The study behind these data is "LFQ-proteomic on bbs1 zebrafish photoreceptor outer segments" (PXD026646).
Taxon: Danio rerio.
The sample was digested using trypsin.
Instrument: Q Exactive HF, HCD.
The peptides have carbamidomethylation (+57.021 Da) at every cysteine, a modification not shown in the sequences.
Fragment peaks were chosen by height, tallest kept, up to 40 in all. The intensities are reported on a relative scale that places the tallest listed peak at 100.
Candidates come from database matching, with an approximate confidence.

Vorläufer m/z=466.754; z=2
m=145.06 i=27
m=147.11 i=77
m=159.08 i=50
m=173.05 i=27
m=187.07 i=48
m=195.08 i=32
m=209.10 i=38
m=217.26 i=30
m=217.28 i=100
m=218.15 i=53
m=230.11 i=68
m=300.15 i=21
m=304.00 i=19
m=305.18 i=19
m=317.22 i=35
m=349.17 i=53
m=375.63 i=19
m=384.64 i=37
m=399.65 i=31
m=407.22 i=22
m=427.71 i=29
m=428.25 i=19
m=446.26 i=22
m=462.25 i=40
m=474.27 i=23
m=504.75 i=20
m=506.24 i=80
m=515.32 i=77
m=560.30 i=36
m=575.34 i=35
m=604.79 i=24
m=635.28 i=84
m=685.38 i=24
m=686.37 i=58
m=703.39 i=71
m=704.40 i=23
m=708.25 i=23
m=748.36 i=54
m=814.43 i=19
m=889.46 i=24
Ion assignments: 147.11 [y1]; 349.17 [y3]; 462.25 [y4]; 575.34 [y5]; 703.39 [y6]; 230.11 [b2]; 685.38 [y6-H2O]; 686.37 [y6-NH3]; 814.43 [y7-NH3]; 407.22 [y7-H2O²⁺]
Candidates, best first:
  TQQLLSDK - confident, 99%
Modified residues: none
Matched intensity: 29%
Organism: Danio rerio
Order not fixed by the main ion series: T1-Q2, S6-D7